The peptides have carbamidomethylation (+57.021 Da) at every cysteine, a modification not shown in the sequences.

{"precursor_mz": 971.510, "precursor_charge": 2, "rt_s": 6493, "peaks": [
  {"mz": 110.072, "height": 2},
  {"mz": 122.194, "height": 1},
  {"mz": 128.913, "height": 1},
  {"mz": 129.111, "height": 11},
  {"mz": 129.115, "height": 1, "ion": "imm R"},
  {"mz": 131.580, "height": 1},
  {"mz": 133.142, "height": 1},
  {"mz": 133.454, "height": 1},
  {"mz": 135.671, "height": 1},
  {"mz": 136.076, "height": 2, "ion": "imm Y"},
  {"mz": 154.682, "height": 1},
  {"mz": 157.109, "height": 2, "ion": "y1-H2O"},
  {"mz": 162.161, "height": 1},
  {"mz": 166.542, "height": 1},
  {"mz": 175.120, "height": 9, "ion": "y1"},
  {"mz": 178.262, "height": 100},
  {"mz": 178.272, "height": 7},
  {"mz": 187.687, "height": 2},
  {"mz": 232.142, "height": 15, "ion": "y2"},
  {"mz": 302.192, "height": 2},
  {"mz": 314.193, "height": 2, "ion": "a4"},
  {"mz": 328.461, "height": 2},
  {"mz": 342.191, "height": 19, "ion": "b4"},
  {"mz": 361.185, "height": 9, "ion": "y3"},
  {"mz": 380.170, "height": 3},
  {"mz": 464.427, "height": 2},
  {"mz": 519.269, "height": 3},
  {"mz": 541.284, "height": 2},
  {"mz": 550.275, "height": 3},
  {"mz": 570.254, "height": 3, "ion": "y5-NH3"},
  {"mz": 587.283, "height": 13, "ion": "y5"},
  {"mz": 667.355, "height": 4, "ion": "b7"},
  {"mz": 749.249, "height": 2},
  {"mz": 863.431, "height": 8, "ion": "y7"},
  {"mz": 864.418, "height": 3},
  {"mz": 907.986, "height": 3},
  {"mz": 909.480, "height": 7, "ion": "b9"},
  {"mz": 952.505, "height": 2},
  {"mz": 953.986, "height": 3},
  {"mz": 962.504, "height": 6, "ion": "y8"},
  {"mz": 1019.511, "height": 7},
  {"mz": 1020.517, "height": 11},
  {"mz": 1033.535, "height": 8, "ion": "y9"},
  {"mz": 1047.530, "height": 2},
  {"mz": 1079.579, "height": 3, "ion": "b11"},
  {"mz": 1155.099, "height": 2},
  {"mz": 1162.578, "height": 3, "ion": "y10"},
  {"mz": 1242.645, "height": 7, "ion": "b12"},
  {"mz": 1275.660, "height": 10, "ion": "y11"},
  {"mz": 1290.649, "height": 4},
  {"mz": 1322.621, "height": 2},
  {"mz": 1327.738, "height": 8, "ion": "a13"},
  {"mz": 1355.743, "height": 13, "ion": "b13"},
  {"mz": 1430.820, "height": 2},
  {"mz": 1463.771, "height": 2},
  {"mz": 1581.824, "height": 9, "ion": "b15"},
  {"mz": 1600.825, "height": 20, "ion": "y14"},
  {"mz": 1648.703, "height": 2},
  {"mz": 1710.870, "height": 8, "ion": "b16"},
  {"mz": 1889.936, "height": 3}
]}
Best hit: GAGRPVEIEAVYIPEEGR
Match probability: 99%
Mods: none; Formula: C85H136N24O28; Calculated monoisotopic mass: 1940.9956 Da; Matched intensity: 49%; Bond coverage: 11 of 17; Source protein: Dual-specificity RNA methyltransferase RlmN (rlmN, Q2K3B1); Protein positions: 113-130; Species: Rhizobium etli; Observed mass: 1941.005 Da

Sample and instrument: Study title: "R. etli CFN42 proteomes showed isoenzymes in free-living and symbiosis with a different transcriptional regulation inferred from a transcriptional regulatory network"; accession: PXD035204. Sample organism: Rhizobium etli CFN 42. Sample details: strain: CFN42; material: bacteroids from root nodules; setting: symbiosis with Phaseolus vulgaris; time: 18 days post-inoculation. The protease here was trypsin. Instrument = LTQ; fragmentation = HCD.